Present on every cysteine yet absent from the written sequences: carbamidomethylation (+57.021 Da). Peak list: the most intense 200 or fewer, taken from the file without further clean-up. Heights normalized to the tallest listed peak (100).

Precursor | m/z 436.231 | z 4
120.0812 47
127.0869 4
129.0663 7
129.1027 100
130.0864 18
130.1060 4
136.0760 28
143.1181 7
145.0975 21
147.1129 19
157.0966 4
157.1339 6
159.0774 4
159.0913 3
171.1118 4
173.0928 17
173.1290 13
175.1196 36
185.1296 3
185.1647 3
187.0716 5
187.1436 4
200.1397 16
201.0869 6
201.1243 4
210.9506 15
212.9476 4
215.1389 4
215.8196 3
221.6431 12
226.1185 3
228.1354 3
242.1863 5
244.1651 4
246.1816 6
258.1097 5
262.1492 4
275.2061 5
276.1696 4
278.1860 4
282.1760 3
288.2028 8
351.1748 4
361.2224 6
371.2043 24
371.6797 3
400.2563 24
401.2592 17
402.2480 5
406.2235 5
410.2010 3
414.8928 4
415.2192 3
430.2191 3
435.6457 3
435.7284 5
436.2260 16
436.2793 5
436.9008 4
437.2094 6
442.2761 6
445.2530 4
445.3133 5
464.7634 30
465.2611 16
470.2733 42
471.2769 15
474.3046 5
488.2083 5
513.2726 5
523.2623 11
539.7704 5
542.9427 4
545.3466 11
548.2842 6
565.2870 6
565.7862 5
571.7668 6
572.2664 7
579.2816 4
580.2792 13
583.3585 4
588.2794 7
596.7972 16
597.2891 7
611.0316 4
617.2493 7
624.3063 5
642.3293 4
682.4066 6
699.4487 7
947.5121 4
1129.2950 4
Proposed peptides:
1. VRDVINSM(ox)EHAIVSR: 99%
Elemental formula: C72H124N24O24S
Theoretical neutral mass: 1740.8941 Da
Matched intensity: 29%
Observed mass: 1740.895 Da
Residues whose order the peaks leave open: R2-D3, S7-M8
Fragment matches: 120.0812 [b2-17^2+]; 470.2733 [b4]; 175.1196 [y1]; 371.2043 [b3]; 471.2769 [b4 iso1]; 580.2792 [y10^2+]; 523.2623 [y9^2+]; 545.3466 [y5]; 572.2664 [y10-17^2+ iso1]; 361.2224 [y3]; 571.7668 [y10-17^2+]; 442.2761 [a4]; 682.4066 [y6]; 548.2842 [y14^3+]; 474.3046 [y4]; 406.2235 [y7^2+]; 583.3585 [b5]; 262.1492 [y2]; 228.1354 [y6^3+]

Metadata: The peptides come from proteins digested with trypsin. Run on Q Exactive.